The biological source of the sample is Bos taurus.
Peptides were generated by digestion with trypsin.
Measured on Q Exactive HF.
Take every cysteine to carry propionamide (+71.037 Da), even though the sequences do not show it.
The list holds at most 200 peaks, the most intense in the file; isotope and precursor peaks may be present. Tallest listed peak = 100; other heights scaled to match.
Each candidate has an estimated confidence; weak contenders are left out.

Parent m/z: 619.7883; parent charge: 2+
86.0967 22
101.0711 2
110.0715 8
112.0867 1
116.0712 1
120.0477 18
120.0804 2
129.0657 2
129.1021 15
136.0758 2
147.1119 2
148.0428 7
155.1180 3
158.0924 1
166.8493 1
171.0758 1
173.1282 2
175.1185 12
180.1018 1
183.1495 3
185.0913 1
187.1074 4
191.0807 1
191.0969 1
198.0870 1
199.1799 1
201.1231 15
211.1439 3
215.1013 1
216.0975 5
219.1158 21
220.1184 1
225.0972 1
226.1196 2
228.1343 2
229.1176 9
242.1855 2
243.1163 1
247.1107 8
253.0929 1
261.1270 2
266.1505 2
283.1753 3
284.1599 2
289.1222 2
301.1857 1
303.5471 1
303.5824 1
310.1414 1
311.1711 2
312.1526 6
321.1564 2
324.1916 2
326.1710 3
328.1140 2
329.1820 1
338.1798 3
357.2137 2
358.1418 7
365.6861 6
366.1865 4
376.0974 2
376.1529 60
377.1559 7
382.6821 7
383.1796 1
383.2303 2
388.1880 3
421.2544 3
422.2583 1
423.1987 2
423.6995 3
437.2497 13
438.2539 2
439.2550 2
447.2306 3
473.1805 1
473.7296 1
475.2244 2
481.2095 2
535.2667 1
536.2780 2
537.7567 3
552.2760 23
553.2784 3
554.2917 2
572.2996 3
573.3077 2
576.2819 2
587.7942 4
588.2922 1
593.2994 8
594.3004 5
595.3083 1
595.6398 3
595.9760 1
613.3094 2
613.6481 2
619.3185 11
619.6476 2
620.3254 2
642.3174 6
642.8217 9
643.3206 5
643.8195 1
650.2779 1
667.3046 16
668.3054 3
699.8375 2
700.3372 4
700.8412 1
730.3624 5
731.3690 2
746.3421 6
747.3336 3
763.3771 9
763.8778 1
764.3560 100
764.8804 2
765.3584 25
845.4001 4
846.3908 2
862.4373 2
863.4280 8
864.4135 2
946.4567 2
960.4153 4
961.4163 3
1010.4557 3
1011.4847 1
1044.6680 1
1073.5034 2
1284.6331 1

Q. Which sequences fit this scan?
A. DLM[Oxidation]VPN[Deamidated]DVYR
Confidence in the match: 0.99

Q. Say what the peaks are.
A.
immonium L/I 86.0967
immonium R-NH3 112.0867
immonium Y 136.0758
y1-NH3 158.0924
y1 175.1185
internal DV-CO 187.1074
a2 201.1231
internal DV 215.1013
internal M[Oxidation]V-CO 219.1158
internal M[Oxidation]V-CO M+1 220.1184
b2 229.1176
internal M[Oxidation]V 247.1107
internal LM[Oxidation] 261.1270
b3-CH4SO 312.1526
y2-NH3 321.1564
internal PN[Deamidated]D 328.1140
y2 338.1798
b3-H2O 358.1418
b3 376.1529
b3 M+1 377.1559
y6++ 382.6821
y7-NH3++ 423.6995
y3 437.2497
y3 M+1 438.2539
b4 475.2244
y4 552.2760
y4 M+1 553.2784
y5-NH3 650.2779
y5 667.3046
y5 M+1 668.3054
y6-H2O 746.3421
y6-NH3 747.3336
y6 764.3560
y6 M+1 765.3584
y7-NH3 846.3908
y7 863.4280
y8-CH4SO 946.4567
y8 1010.4557

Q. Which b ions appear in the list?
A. b2, b3 and b4.